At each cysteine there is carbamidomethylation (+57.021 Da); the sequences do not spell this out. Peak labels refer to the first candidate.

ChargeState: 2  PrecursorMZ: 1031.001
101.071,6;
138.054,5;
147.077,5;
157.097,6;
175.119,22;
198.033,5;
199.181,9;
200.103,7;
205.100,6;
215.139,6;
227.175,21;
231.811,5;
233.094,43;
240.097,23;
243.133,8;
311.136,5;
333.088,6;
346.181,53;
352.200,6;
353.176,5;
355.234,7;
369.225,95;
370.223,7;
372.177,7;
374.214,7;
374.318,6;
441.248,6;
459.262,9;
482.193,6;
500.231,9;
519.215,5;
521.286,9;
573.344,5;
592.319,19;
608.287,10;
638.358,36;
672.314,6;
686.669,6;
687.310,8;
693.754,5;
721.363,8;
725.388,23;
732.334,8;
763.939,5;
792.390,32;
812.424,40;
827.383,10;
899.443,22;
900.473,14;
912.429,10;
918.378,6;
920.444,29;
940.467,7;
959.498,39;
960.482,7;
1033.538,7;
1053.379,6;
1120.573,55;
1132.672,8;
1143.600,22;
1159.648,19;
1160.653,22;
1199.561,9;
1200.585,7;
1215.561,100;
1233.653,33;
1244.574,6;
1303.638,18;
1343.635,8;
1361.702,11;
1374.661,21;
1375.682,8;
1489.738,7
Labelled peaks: 175.119 y1, 369.225 y3, 638.358 y6, 725.388 y7, 812.424 y8, 959.498 y9, 1143.600 y11, 1303.638 y12, 1374.661 y13, 227.175 b2, 687.310 b6, 918.378 b8, 352.200 y3-NH3, 199.181 a2, 333.088 int(GDC), 101.071 imm. Q
Peptide: LLGDCQACLAFSSPTAPPR
Confidence in the match: firm
Formula: C88H141N25O28S2
Intensity explained: 33%
Measured neutral mass: 2059.987 Da
Order not fixed by the main ion series: G3-Q6, L9-A10, P14-A16

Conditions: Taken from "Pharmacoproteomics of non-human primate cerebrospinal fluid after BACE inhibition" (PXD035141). Source species: Macaca mulatta. Pharmacoproteomics of rhesus macaque cerebrospinal fluid after a single oral dose of the BACE inhibitor MBI-4 or vehicle, to find in vivo BACE1 substrates. CSF was sampled before dosing and at 12 and 24 h after dosing, with three animals per dose level. The sample: material: cerebrospinal fluid. The digest was prepared with trypsin. Setup: Q Exactive, HCD.